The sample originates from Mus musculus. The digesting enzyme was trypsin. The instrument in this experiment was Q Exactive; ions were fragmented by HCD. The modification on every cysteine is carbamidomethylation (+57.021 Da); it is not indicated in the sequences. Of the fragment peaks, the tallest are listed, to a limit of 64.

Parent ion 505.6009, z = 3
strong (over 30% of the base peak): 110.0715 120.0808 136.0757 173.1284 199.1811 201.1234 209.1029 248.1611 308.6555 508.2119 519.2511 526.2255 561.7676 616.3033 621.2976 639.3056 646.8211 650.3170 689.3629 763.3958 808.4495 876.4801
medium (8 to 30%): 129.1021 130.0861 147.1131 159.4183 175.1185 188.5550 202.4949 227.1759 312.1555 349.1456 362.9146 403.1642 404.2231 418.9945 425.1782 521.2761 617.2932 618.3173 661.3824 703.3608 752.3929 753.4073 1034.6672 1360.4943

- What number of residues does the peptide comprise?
  The peptide is 13 residues long.

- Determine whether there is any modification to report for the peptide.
  Modifications to report: none.

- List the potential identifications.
  HATDTILIECLTK - very high, 99%

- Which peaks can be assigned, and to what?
  immonium H at 110.0715 | y1-18 at 129.1021 | y1-17 at 130.0861 | y1 at 147.1131 | int(IL-28) at 199.1811 | b2 at 209.1029 | int(IL) at 227.1759 | y2 at 248.1611 | int(IEC) at 403.1642 | b4 at 425.1782 | b5-18 at 508.2119 | y4 at 521.2761 | b5 at 526.2255 | b6-18 at 621.2976 | b6 at 639.3056 | y5 at 650.3170 | y12^2 at 689.3629 | b7 at 752.3929 | y6 at 763.3958 | y7 at 876.4801